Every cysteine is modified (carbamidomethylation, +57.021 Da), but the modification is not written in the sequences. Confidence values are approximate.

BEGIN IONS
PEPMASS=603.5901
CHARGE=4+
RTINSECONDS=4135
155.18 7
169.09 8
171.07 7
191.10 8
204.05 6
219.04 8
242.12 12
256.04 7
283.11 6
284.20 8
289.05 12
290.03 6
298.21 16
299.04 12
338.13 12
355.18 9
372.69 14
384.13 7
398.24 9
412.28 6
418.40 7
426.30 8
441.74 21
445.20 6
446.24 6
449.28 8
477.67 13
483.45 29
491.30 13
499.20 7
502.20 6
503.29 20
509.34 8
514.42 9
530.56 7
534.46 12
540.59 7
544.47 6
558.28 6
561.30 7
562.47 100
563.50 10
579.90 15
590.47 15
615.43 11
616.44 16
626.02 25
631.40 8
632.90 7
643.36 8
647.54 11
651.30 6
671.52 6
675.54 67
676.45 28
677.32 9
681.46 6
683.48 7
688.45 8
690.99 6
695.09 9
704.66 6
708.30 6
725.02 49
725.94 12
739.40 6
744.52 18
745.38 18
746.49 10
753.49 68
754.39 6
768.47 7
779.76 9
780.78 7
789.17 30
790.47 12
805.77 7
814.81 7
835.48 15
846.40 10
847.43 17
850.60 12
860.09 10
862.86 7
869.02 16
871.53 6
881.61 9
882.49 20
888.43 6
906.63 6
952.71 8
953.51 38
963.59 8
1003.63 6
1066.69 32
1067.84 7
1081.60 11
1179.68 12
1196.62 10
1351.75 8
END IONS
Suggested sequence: K[+8.0142]GLIAAICAGPTALLAHEIGFGSK[+8.0142]
Est. probability: 0.99
Modified residues: a heavy SILAC label on K1 and a heavy SILAC label on K24
Precursor error: -2.7 ppm
Cleavages seen: 18 of 23
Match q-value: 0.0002
Taxon: Homo sapiens
Measured neutral mass: 2410.331 Da
Order not fixed by the main ion series: K1-A5, F21-G22
Annotated peaks: 155.18 is y1, 242.12 is y2, 418.40 is b8++, 441.74 is y8++, 446.24 is y4, 491.30 is b5, 503.29 is y5, 544.47 is b6-H2O, 562.47 is b6, 563.50 is b6 isotope, 579.90 is y17+++, 590.47 is y11++, 616.44 is y6, 626.02 is y12++, 675.54 is b7, 725.02 is y14++, 744.52 is y15-H2O++, 745.38 is y7, 746.49 is y7 isotope, 753.49 is y15++, 789.17 is y16++, 835.48 is b8, 860.09 is y17-H2O++, 869.02 is y17++, 882.49 is y8, 906.63 is b9, 953.51 is y9, 963.59 is b10, 1066.69 is y10, 1067.84 is y10 isotope, 1179.68 is y11, 1351.75 is y13

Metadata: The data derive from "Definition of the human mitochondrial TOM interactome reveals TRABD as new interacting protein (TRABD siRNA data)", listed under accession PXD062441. Sample source (organism): Homo sapiens. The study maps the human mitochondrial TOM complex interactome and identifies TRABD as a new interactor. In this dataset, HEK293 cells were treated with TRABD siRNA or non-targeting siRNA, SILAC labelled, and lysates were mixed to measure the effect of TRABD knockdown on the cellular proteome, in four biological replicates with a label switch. Experimental condition: strain: HEK293 Flp-In T-REx; material: whole cell lysate; medium: SILAC DMEM high glucose with 10% dialyzed FBS; time: 72 h after siRNA transfection; silac mix: TRABD siRNA versus non-targeting siRNA. Proteolysis was carried out with trypsin. The peptide ions were fragmented by HCD; the mass spectrometer was Orbitrap Ascend. Low-resolution MS/MS; allow 0.5 m/z on fragment masses.